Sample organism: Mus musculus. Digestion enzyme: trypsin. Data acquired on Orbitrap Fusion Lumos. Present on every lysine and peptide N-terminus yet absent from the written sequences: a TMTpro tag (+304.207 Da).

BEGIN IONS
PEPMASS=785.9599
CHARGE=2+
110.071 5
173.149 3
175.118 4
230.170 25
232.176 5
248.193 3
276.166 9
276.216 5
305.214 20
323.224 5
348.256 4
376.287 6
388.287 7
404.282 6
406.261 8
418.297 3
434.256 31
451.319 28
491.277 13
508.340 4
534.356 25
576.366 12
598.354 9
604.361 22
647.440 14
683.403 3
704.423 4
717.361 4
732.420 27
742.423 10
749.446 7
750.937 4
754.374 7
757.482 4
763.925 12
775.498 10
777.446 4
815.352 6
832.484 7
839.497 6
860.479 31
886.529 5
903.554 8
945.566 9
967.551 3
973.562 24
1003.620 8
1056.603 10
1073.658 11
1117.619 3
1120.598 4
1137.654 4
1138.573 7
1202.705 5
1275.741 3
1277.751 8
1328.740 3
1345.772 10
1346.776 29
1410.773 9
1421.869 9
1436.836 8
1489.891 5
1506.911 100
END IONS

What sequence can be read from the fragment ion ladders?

The 2+ precursor at m/z 785.9599 corresponds to a neutral mass of 1569.905 Da.

Reading the y ions from the C-terminus, with water plus a proton (19.018) as the start:
y1 451.319: +432.301 = K(+304.21)
y2 598.354: +147.035 = M(+15.99)
y4 839.497: +241.143 = possibly L/I + Q
y5 967.551: +128.054 = Q
y7 1137.654: +170.103 = possibly A + V, or G + L/I
Gap between the last y ion and the whole peptide (MH+): 433.26 = E with the terminal +304.21

Reading the b ions from the N-terminus, with a proton (1.007) as the start:
b1 434.256: +433.249 = E with the terminal +304.21
b2 491.277: +57.021 = G
b3 604.361: +113.084 = L/I
b4 732.420: +128.059 = Q
b5 860.479: +128.059 = Q
b6 973.562: +113.083 = L/I
b7 1120.598: +147.036 = M(+15.99)
Between the last b ion and the whole peptide (MH+ - H2O): 432.30 = K(+304.21)

Spectrum assigned to EGLQQLM[Oxidation]K (calc. 1569.905 Da). The masses do not tell L from I, so that choice is not read from the ladders.

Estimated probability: 99%
Peaks accounted for: 451.319 is y1, 598.354 is y2, 839.497 is y4, 967.551 is y5, 1137.654 is y7, 434.256 is b1, 491.277 is b2, 604.361 is b3, 732.420 is b4, 860.479 is b5, 973.562 is b6, 1120.598 is b7, 534.356 is y2-CH4SO, 647.440 is y3-CH4SO, 775.498 is y4-CH4SO, 903.554 is y5-CH4SO, 1073.658 is y7-CH4SO, 1056.603 is b7-CH4SO, 406.261 is a1, 576.366 is a3, 704.423 is a4, 832.484 is a5, 945.566 is a6, 777.446 is parent-NH3++, 305.214 is cleaved tag